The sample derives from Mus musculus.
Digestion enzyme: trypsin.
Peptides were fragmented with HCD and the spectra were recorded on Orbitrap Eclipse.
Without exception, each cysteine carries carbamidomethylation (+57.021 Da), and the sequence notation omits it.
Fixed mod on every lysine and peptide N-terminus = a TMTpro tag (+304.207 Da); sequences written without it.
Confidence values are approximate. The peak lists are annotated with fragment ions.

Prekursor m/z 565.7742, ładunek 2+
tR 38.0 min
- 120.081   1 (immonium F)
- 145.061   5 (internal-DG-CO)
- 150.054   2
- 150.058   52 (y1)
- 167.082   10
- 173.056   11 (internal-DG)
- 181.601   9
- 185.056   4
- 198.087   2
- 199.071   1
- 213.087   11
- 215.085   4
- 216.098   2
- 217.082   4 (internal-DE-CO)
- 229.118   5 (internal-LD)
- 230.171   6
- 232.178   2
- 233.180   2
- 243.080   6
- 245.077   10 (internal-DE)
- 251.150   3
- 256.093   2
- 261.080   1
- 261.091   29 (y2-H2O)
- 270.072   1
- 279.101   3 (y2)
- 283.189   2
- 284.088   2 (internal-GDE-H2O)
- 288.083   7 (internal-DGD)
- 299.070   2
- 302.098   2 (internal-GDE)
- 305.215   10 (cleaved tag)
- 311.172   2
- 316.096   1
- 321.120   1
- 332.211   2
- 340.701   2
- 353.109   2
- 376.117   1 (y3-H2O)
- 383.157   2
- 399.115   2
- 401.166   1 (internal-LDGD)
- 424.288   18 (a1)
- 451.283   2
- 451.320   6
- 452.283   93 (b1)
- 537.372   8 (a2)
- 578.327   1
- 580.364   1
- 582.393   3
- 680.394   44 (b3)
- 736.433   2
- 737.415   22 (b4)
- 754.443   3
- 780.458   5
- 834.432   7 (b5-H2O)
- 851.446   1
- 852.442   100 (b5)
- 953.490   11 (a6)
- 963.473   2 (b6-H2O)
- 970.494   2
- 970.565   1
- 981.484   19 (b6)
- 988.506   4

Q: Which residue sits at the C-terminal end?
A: M = methionine.

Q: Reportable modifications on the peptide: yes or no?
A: None.

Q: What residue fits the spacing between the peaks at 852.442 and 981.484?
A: That is a gap of 129.042, so it matches glutamate (E) (residue mass 129.043).

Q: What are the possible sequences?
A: FLDGDEM
Match probability: 0.95
Other contenders: none